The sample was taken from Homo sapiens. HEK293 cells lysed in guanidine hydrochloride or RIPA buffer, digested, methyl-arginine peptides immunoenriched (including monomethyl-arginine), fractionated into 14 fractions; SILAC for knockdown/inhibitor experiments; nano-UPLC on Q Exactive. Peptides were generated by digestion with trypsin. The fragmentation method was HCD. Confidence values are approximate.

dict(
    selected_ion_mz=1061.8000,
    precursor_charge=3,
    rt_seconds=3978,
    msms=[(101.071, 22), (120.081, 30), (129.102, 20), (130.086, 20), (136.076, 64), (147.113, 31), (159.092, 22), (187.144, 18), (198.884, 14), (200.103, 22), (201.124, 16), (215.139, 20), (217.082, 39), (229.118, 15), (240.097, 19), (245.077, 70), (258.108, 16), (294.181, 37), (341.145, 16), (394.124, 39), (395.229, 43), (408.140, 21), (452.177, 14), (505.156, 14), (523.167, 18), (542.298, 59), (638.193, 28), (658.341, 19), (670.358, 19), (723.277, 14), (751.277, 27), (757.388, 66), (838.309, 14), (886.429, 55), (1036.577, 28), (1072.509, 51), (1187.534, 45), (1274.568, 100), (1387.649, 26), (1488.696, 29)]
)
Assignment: DEYDDLSDLTAAQQETLSDWESQFTFK at M+1, 40%; else DEYDDLSDLTAAQ(deam)QETLSDWESQFTFK, 25%; else DEYDDLSDLTAAQQ(deam)ETLSDWESQFTFK, 20%
Precursor neutral mass: 3182.378 Da (M+1 peak)
Fragment ions, assuming the first: 1274.568 -> y10, 245.077 -> b2, 757.388 -> y6, 136.076 -> imm(Y), 542.298 -> y4, 886.429 -> y7, 1072.509 -> y8, 1187.534 -> y9, 395.229 -> y3, 217.082 -> a2, 394.124 -> int YDD, 294.181 -> y2, 147.113 -> y1, 120.081 -> imm(F), 1488.696 -> y12, 638.193 -> b5, 751.277 -> b6, 1387.649 -> y11, 159.092 -> imm(W), 200.103 -> int AQ, 101.071 -> imm(Q), 408.140 -> b3, 129.102 -> y1-H2O, 215.139 -> int LT, 130.086 -> y1-NH3, 670.358 -> y5, 240.097 -> int QE-H2O, 187.144 -> int LT-CO, 523.167 -> b4, 258.108 -> int QE, 201.124 -> int LS, 229.118 -> int DL, 838.309 -> b7, 505.156 -> b4-H2O